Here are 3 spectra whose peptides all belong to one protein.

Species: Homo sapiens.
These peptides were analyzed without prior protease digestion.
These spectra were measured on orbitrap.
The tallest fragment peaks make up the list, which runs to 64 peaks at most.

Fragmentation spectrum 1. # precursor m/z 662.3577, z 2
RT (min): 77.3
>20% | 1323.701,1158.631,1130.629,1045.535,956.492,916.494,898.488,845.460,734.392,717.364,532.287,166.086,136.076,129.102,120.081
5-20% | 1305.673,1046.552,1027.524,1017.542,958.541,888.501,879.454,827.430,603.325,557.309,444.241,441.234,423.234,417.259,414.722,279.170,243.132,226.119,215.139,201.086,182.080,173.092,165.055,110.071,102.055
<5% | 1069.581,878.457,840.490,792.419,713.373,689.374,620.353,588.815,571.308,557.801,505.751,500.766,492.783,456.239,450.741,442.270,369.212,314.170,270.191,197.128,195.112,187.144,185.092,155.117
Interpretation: RLFDANKAELF (confidence 99%)
Fragment annotation: 1045.535 (b9), 1323.701 (parent), 898.488 (b8-H2O), 1130.629 (a10), 916.494 (b8), 717.364 (b6), 532.287 (b4), 845.460 (b7), 1158.631 (b10), 120.081 (immonium F), 166.086 (y1), 888.501 (a8), 279.170 (y2), 603.325 (b5), 201.086 (internal-AE), 215.139 (internal-EL-CO), 1017.542 (a9), 243.132 (internal-EL), 414.722 (b7-NH3++), 1027.524 (b9-H2O), 417.259 (b3), 423.234 (b7++), 102.055 (immonium E), 173.092 (internal-AE-CO), 571.308 (b10-NH3++), 689.374 (a6), 270.191 (b2), 314.170 (internal-AEL), 792.419 (y7)

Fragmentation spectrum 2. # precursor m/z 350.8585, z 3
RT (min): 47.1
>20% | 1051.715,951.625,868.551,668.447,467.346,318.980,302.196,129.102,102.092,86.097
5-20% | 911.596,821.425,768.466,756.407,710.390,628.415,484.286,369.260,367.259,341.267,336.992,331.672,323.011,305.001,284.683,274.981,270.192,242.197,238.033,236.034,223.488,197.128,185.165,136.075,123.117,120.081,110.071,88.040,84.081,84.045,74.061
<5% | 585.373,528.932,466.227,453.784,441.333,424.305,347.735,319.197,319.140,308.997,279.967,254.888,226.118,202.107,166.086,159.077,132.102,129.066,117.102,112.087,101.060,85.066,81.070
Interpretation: RLVDTGDKF (confidence 95%)
Fragment annotation: 86.097 (immonium L/I), 270.192 (b2), 120.081 (immonium F), 84.081 (immonium K-NH3), 484.286 (b4), 74.061 (immonium T), 369.260 (b3), 88.040 (immonium D), 341.267 (a3), 242.197 (a2), 166.086 (y1), 466.227 (y4), 112.087 (immonium R-NH3)

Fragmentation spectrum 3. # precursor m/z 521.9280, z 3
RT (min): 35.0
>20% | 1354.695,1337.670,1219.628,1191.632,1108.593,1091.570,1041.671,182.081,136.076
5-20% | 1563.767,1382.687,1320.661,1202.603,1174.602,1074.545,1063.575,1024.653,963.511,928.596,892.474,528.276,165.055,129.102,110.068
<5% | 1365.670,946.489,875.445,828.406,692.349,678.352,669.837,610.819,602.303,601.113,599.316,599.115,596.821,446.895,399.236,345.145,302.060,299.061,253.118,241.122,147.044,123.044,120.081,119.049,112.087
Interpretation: RLEEAHRAQQYY (confidence 99%)
Fragment annotation: 1219.628 (b10), 1191.632 (a10), 136.076 (immonium Y), 1354.695 (a11), 1091.570 (b9), 182.081 (y1), 1063.575 (a9), 1382.687 (b11), 1563.767 (parent), 1202.603 (b10-NH3), 528.276 (b4), 892.474 (b7), 1074.545 (b9-NH3), 963.511 (b8), 345.145 (y2), 1365.670 (b11-NH3), 599.316 (b5), 399.236 (b3), 946.489 (b8-NH3), 875.445 (b7-NH3), 828.406 (y6), 112.087 (immonium R-NH3)

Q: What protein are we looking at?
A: Spectrin beta chain, non-erythrocytic 1 (SPTBN1, Q01082).